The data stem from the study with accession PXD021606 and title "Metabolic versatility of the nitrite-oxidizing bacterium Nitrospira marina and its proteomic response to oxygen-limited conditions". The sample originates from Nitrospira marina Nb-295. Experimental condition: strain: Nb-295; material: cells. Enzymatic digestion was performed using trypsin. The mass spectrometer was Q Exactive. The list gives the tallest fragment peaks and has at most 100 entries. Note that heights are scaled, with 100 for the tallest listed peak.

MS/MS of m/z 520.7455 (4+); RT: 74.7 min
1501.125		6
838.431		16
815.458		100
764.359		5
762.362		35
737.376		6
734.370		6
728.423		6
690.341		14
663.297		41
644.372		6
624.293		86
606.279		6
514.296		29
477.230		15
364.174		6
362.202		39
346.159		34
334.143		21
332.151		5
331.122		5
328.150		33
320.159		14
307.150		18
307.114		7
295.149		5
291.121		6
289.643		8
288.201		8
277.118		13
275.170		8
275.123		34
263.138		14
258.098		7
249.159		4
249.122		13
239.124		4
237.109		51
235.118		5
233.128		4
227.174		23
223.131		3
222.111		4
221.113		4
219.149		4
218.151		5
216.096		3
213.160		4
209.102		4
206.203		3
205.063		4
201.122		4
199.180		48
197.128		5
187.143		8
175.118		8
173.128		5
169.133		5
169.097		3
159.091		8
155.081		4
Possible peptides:
#1 HHAPYGVFEGM[+15.9949]TIFDSGAK: almost certain, 99%
Formula: C94H134N24O28S
Calculated monoisotopic mass: 2078.9520 Da
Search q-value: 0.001
Order not shown by the fragments: F8-M11, A18-K19
Peak assignments:
169.097,int(AP)
201.122,y2-NH3+
205.063,int(GM[+15.9949])
209.102,int(HA)
216.096,int(SGA)
218.151,y2+
222.111,b4++
239.124,y5++
249.122,int(FE-CO)
275.123,b2+
275.170,y3+
277.118,int(FE)
320.159,int(YGV)
328.150,b3-H2O+
331.122,int(DSGA)
332.151,b6++
346.159,b3+
362.202,y4+
477.230,y5+
606.279,b5+
624.293,y6+
663.297,b6+
734.370,a7+
737.376,y7+
762.362,b7+
838.431,y8+